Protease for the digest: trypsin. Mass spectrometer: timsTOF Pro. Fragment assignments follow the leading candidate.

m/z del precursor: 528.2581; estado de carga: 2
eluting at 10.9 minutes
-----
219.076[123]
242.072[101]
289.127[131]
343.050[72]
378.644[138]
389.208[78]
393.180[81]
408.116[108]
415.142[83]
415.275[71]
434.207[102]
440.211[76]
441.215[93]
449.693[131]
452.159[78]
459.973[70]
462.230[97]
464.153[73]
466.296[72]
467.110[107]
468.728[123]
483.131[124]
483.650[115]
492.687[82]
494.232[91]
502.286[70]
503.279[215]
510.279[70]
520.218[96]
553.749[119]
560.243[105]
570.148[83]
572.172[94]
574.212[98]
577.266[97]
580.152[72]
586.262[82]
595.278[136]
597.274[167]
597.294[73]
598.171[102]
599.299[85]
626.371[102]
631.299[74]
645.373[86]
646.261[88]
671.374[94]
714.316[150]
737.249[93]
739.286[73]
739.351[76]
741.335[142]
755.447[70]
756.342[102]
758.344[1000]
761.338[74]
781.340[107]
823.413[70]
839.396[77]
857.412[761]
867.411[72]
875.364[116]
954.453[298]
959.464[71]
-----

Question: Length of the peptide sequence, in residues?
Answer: It has 9 residues.

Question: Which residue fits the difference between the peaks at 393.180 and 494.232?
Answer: The peaks are 101.052 apart, matching threonine (T) with residue mass 101.048.

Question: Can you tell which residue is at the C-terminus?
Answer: Arginine, R.

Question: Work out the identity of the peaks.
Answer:
* 393.180 = y3
* 494.232 = y4
* 595.278 = y5
* 758.344 = y6
* 857.412 = y7
* 954.453 = y8
* 289.127 = y2-NH3
* 577.266 = y5-H2O
* 741.335 = y6-NH3
* 839.396 = y7-H2O
* 468.728 = y8-H2O²⁺

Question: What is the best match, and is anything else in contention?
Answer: TPVYTTSMR
Certainty: high

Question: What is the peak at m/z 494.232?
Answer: The signal at m/z 494.232 is annotated y4: the last 4 residues (TSMR), charge 1+.